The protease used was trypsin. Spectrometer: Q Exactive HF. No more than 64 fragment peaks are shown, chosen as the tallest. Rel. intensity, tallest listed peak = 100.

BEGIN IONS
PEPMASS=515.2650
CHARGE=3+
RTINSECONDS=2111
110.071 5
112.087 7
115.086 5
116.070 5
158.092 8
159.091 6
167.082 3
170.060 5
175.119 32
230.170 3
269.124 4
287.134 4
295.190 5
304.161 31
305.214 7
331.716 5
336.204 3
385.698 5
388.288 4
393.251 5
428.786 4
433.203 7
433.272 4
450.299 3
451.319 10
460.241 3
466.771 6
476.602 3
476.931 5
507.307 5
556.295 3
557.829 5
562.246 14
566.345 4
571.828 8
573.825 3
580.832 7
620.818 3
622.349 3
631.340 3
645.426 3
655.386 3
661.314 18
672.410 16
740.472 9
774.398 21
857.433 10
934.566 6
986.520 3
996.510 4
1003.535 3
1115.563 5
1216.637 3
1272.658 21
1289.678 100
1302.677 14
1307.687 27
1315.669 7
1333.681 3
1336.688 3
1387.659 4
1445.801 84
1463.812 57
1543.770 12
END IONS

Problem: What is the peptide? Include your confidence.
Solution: (+304.21)-QRT(+79.97)LVEEER, 0.99

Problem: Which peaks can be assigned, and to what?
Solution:
175.119 y1
304.161 y2
774.398 y6
661.314 y5
672.410 b3-H3PO4
562.246 y4
1543.770 p
857.433 y7-H3PO4
571.828 b7-H3PO4^2+
158.092 y1-NH3
433.203 y3
112.087 Imm-R-NH3
305.214 whole tag
295.190 b2^2+
393.251 b4-H3PO4^2+
507.307 b6-H3PO4^2+
385.698 b3^2+
433.272 b1
287.134 y2-NH3
620.818 b7^2+
556.295 b6^2+

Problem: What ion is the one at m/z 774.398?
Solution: For m/z 774.398, the assignment is y6: the last 6 residues (LVEEER), charge 1+.

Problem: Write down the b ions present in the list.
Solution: b1, b2, b3, b6 and b7.

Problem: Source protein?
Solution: SRC kinase signaling inhibitor 1 (Srcin1, Q9QXY2), residues 745 to 753.